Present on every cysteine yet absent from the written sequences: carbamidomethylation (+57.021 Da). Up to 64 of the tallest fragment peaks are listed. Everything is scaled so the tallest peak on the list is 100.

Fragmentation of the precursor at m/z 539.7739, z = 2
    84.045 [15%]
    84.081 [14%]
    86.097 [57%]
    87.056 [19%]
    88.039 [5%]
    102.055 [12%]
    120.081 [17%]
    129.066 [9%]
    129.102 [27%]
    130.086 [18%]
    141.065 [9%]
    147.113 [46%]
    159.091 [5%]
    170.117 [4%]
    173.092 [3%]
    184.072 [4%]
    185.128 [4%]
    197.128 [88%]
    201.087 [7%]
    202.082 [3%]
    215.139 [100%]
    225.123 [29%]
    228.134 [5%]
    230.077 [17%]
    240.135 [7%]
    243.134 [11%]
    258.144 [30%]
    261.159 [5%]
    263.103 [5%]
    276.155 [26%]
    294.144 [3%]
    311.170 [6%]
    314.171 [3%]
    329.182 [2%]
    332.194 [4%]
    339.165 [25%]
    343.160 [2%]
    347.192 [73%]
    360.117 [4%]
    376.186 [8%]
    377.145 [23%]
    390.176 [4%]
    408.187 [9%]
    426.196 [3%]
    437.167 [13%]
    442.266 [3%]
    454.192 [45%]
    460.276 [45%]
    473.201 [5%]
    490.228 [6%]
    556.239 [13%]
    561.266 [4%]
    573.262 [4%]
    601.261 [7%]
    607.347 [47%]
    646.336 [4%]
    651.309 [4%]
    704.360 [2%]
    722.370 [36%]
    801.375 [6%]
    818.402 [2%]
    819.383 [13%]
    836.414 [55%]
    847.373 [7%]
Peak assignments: 215.139 [a2], 347.192 [y3], 86.097 [immonium L/I], 836.414 [y7], 607.347 [y5], 147.113 [y1], 454.192 [b4-H2O], 460.276 [y4], 722.370 [y6], 258.144 [y2-H2O], 225.123 [b2-H2O], 129.102 [y1-H2O], 276.155 [y2], 339.165 [b3-H2O], 377.145 [internal-NDF], 87.056 [immonium N], 130.086 [y1-NH3], 230.077 [internal-ND], 120.081 [immonium F], 84.045 [immonium E-H2O], 84.081 [immonium K-NH3], 819.383 [y7-NH3], 102.055 [a1], 243.134 [b2], 376.186 [internal-DFL], 601.261 [b5-H2O], 201.087 [internal-AE], 490.228 [internal-LNDF], 261.159 [internal-FL], 88.039 [immonium D], 228.134 [internal-LN], 263.103 [internal-DF], 185.128 [internal-LA], 332.194 [internal-FLA], 173.092 [internal-AE-CO], 314.171 [internal-LAE], 442.266 [y4-H2O], 202.082 [internal-ND-CO], 343.160 [internal-LND], 818.402 [y7-H2O], 329.182 [a3], 704.360 [y6-H2O]
ID: ELNDFLAEK [high, 99%]
Elemental formula: C48H75N11O17
Precursor error: -0.9 ppm
Matched intensity: 80%
Bond coverage: 7 of 8
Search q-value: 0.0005
Taxon: Sordaria macrospora
Order not shown by the fragments: E1-L2

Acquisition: Taxonomy: Sordaria macrospora. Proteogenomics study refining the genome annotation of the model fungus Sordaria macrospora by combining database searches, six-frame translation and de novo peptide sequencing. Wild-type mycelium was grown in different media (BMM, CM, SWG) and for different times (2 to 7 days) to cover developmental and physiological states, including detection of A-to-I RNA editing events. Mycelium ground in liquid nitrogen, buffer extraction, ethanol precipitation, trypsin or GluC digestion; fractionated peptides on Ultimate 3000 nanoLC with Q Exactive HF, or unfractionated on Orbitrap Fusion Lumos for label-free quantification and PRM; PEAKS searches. Conditions of this sample: strain: R19027 (wild type); genotype: wild type; genome: PRJNA391581; material: mycelium; time: 7 days; medium: BMM liquid medium; method: trypsin digestion, pH 8. Cleaved with trypsin.